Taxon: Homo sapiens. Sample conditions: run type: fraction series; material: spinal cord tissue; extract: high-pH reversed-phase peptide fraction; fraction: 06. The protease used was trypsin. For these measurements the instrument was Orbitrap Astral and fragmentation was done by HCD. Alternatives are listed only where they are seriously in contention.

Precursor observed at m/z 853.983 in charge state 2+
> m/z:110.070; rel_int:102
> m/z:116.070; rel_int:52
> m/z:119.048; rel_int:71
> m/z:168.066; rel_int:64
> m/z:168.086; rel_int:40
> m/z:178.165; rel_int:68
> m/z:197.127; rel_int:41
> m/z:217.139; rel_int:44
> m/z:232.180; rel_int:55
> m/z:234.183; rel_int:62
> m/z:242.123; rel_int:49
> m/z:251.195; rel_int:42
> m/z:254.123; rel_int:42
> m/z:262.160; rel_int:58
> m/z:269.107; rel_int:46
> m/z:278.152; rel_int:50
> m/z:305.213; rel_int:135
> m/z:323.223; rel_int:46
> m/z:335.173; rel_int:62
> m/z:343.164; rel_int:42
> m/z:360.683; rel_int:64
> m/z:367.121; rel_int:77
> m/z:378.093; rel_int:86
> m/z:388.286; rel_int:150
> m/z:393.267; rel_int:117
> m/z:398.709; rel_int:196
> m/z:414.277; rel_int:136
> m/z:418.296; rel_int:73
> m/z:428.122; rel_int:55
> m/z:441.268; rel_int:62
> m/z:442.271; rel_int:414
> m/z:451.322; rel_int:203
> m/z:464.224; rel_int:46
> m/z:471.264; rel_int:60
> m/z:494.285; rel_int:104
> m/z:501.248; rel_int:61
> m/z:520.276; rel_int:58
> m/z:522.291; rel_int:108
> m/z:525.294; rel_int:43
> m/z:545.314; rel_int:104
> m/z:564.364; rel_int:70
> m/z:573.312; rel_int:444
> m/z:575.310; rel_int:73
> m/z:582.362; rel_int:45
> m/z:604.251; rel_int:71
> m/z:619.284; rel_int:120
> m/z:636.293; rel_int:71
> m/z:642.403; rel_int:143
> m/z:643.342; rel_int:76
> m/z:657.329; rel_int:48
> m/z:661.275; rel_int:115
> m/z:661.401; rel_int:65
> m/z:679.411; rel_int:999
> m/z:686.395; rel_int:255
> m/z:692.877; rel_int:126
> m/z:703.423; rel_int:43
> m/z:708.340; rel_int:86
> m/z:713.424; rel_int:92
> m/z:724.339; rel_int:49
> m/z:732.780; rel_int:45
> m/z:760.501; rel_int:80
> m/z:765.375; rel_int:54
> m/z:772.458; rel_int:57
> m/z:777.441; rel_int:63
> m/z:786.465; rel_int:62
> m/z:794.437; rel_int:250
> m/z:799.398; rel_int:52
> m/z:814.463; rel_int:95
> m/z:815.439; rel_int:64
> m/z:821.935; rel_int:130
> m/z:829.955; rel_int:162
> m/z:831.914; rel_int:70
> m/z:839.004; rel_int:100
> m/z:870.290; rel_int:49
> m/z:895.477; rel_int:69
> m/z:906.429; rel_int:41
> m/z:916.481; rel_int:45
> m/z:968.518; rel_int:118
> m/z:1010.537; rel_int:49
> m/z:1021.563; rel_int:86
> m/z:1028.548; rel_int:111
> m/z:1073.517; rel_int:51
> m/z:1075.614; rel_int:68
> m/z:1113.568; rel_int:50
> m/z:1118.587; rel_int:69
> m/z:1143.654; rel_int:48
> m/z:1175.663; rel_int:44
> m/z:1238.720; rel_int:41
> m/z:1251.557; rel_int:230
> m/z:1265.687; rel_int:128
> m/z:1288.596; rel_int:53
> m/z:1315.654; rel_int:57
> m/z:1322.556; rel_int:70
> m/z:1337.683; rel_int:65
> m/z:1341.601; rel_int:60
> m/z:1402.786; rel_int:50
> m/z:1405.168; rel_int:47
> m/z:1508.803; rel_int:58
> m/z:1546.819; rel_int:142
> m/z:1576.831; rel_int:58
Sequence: (tmtpro)-HMLQVDPMK(tmtpro) 0.99
Modified residues: a TMTpro tag on the N-terminus and a TMTpro tag on K9 | Molecular formula: C63[13C]14H129N15[15N]4O19S2 | Theoretical neutral mass: 1705.9505 Da | Matched intensity: 37% | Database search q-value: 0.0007 | From protein: 5'-AMP-activated protein kinase catalytic subunit alpha-1 (PRKAA1, Q13131) | Residues: 258-266 | Measured neutral mass: 1705.951 Da | Residues the ladder does not order: Q4-V5
Ion assignments:
- 110.070: immonium H
- 305.213: intact tag
- 414.277: a1
- 442.271: b1
- 451.322: y1
- 545.314: a2
- 573.312: b2
- 582.362: y2
- 661.401: y3-H2O
- 679.411: y3
- 686.395: b3
- 794.437: y4
- 1010.537: b6-H2O
- 1021.563: y6
- 1028.548: b6
- 1265.687: y8